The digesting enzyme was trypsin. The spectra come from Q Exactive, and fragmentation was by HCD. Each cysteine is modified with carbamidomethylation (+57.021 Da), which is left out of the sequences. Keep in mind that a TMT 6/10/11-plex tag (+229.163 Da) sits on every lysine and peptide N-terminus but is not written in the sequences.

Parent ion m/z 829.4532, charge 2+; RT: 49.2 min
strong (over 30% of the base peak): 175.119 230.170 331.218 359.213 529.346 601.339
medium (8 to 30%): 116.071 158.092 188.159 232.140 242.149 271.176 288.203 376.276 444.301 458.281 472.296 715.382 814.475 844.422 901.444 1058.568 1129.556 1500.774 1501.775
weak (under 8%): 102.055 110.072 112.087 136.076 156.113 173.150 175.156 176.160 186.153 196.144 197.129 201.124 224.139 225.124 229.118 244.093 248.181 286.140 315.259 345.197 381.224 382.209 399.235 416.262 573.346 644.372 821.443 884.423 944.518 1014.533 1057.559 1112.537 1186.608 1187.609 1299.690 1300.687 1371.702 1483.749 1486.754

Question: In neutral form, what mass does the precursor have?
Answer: 1656.892 Da, i.e. (m/z − 1.00728) × 2.

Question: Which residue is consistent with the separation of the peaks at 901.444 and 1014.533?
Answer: The residue matching the gap of 113.089 is leucine or isoleucine (L/I), residue mass 113.084.

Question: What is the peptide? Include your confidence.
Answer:
#1 EIENEGLDIQLR, 99%

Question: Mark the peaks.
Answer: 529.35 is y4 | 230.17 is cleaved tag | 359.21 is b1 | 175.12 is y1 | 331.22 is a1 | 601.34 is b3 | 1129.56 is b8 | 472.30 is b2 | 901.44 is b6 | 814.48 is y7 | 158.09 is y1-NH3 | 271.18 is y2-NH3 | 844.42 is b5 | 715.38 is b4 | 444.30 is a2 | 242.15 is int. IQ | 288.20 is y2 | 1300.69 is y11+i | 201.12 is int. LD-CO | 1057.56 is y9 | 112.09 is R-NH3 immonium | 1299.69 is y11 | 573.35 is a3 | 229.12 is int. LD | 416.26 is y3 | 1187.61 is y10+i | 1014.53 is b7 | 1112.54 is b8-NH3 | 1186.61 is y10 | 399.24 is y3-NH3 | 286.14 is int. GLD | 102.06 is E immonium | 644.37 is y5 | 244.09 is int. EN | 884.42 is b6-NH3

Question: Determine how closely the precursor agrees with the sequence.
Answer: The calculated m/z is 829.4516, so the error is +2.0 ppm.

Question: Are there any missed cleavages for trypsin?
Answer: Missed sites: 0.